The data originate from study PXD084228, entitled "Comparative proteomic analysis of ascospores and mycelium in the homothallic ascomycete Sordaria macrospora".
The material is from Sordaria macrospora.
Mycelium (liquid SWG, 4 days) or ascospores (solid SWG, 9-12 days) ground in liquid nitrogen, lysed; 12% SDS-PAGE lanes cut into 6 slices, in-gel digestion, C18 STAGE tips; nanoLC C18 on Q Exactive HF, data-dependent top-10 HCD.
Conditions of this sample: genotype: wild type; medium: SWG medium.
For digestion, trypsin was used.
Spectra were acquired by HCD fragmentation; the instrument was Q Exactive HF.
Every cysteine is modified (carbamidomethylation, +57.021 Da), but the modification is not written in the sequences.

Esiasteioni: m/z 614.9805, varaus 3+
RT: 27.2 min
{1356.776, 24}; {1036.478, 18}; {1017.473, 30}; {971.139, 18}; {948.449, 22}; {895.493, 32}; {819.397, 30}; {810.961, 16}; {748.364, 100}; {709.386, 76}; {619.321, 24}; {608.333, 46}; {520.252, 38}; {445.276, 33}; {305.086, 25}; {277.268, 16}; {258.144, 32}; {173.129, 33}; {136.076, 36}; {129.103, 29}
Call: YRAEVEAESVTYGIQK
Confidence: 0.99
Precursor error: +2.0 ppm
Source protein: Pre-mRNA-processing factor 39 (SMACR_04574, A0A8S9A5R6)
Protein positions: 209-224
Organism: Sordaria macrospora
Observed mass: 1841.920 Da
Residues the ladder does not order: Y1-E4, S9-V10, G13-K16
Identified fragments:
b6	748.36
y6	709.39
y5	608.33
b4	520.25
Imm-Y	136.08
y4	445.28
y8	895.49
y2-NH3	258.14
b7	819.40
b9-H2O	1017.47
y1-H2O	129.10
b5	619.32
b8	948.45